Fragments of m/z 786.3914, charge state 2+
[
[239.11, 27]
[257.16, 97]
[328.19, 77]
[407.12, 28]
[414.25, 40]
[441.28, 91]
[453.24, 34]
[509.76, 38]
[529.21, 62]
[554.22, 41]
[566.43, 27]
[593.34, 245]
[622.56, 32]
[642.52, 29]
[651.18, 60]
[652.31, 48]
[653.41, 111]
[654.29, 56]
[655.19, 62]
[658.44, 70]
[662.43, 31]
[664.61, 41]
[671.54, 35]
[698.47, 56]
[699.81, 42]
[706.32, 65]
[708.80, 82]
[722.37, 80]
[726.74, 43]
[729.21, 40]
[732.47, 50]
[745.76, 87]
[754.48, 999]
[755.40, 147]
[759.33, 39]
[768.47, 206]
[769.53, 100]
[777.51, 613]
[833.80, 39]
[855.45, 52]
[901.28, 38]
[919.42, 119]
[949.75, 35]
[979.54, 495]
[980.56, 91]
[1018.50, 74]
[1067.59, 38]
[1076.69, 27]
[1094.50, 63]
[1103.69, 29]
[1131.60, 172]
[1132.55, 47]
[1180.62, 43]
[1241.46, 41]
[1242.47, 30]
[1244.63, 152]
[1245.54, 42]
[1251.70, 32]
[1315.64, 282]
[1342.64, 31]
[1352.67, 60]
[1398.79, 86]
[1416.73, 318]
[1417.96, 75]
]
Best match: KTTM[+15.9949]DPNDVILATH (near certain)
PTMs: oxidation on M4 | Molecular formula: C66H110N18O24S | Theoretical neutral mass: 1570.7661 Da | Precursor error: +1.4 ppm | Share of listed intensity explained: 59% | Bond coverage: 11 of 13 | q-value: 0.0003 | Protein's organism: Homo sapiens | Measured neutral mass: 1570.768 Da | Termini: one end was not made by the enzyme
Peaks accounted for:
[
[239.11, 27] [y2-18]
[257.16, 97] [y2]
[328.19, 77] [y3]
[407.12, 28] [unknown]
[414.25, 40] [unknown]
[441.28, 91] [y4]
[453.24, 34] [unknown]
[509.76, 38] [unknown]
[529.21, 62] [unknown]
[554.22, 41] [y5]
[566.43, 27] [unknown]
[593.34, 245] [b5]
[622.56, 32] [unknown]
[642.52, 29] [unknown]
[651.18, 60] [unknown]
[652.31, 48] [unknown]
[653.41, 111] [y6]
[654.29, 56] [y6 iso1]
[655.19, 62] [unknown]
[658.44, 70] [unknown]
[662.43, 31] [a6]
[664.61, 41] [unknown]
[671.54, 35] [unknown]
[698.47, 56] [unknown]
[699.81, 42] [unknown]
[706.32, 65] [unknown]
[708.80, 82] [b13^2]
[722.37, 80] [y13^2]
[726.74, 43] [unknown]
[729.21, 40] [unknown]
[732.47, 50] [unknown]
[745.76, 87] [unknown]
[754.48, 999] [unknown]
[755.40, 147] [unknown]
[759.33, 39] [unknown]
[768.47, 206] [y7]
[769.53, 100] [y7 iso1]
[777.51, 613] [p-18^2]
[833.80, 39] [unknown]
[855.45, 52] [unknown]
[901.28, 38] [unknown]
[919.42, 119] [b8]
[949.75, 35] [unknown]
[979.54, 495] [y9]
[980.56, 91] [y9 iso1]
[1018.50, 74] [b9]
[1067.59, 38] [unknown]
[1076.69, 27] [unknown]
[1094.50, 63] [y10]
[1103.69, 29] [unknown]
[1131.60, 172] [b10]
[1132.55, 47] [b10 iso1]
[1180.62, 43] [unknown]
[1241.46, 41] [unknown]
[1242.47, 30] [unknown]
[1244.63, 152] [b11]
[1245.54, 42] [b11 iso1]
[1251.70, 32] [unknown]
[1315.64, 282] [b12]
[1342.64, 31] [y12]
[1352.67, 60] [unknown]
[1398.79, 86] [b13-18]
[1416.73, 318] [b13]
[1417.96, 75] [unknown]
]

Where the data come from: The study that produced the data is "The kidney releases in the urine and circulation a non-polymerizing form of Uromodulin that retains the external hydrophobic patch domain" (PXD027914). Sample organism: Homo sapiens. Sample details: method: Orbitrap Fusion Lumos, chymotrypsin digest, CID. The proteins had been digested by chymotrypsin. Frag. method: CID. Fragment m/z values are accurate only to about 0.5.